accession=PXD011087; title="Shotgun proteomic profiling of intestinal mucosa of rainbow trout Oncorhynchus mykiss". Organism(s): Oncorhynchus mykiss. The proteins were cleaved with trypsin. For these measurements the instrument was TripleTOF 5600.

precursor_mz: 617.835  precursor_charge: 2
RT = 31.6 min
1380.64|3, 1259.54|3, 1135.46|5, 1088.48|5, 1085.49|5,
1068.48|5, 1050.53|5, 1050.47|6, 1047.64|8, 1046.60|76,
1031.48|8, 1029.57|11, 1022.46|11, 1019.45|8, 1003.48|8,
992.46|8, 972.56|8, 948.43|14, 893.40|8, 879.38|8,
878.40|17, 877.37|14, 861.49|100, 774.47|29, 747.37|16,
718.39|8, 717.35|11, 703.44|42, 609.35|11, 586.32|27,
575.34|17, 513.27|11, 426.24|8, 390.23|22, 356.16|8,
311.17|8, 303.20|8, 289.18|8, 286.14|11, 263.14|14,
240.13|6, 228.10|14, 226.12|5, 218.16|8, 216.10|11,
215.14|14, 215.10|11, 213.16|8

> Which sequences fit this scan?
{"TSGQSASIITAAK": "confident, 99%"}

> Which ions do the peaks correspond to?
289.18  y3
390.23  y4
703.44  y7
774.47  y8
861.49  y9
1046.60  y11
1029.57  y11-NH3
228.10  b3-H2O
356.16  b4-H2O
215.14  int(IT)
216.10  int(QS)